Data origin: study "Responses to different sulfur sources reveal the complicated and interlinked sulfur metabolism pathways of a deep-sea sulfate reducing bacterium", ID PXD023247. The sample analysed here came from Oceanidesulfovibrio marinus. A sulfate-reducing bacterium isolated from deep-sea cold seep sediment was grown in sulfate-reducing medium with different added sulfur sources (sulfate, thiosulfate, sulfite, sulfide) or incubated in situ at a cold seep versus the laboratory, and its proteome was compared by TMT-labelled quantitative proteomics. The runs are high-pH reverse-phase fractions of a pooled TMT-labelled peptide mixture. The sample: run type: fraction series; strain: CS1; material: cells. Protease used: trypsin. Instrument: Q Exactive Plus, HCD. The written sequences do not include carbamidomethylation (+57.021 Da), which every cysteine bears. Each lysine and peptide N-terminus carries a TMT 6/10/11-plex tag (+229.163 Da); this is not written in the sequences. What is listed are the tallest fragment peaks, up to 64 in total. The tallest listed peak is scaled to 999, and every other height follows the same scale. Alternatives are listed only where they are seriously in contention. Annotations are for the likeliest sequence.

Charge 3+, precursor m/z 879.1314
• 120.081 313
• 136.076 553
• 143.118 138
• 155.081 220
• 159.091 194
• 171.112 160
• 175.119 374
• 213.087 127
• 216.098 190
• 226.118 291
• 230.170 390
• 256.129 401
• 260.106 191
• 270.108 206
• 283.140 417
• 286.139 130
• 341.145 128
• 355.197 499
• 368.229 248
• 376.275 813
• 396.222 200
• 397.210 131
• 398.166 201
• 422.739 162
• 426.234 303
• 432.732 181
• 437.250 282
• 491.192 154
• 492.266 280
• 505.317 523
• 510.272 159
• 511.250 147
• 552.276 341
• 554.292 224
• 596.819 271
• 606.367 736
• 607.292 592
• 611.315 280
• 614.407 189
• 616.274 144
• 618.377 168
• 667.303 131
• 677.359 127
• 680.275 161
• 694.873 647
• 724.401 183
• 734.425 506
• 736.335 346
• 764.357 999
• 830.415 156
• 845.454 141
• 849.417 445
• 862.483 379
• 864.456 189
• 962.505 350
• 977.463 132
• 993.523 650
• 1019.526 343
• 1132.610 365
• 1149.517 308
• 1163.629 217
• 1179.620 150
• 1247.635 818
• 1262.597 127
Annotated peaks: Imm-F 120.081; IG-CO internal 143.118; PG internal 155.081; IG internal 171.112; DP internal 213.087; PGA internal 226.118; cleaved tag 230.170; MQ internal 260.106; DPG internal 270.108; PGAG internal 283.140; GID internal 286.139; DPGA internal 341.145; y1 376.275; PGAGI internal 396.222; y5-H2O^2 422.739; b2 492.266; y2 505.317; y3 606.367; b3 607.292; y11^2 694.873; y4 734.425; b4 736.335; y5-NH3 845.454; b5 849.417; y5 862.483; b6 962.505; y6 993.523; b7 1019.526; b8 1132.610; y8 1163.629; b9 1247.635
Possible peptides: {"FDN[Deamidated]EIIGIDPGAGIMQQTEK": "confident"}
Share of listed intensity explained: 57%; Bond coverage: 15 of 19; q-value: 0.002; Observed mass: 2634.372 Da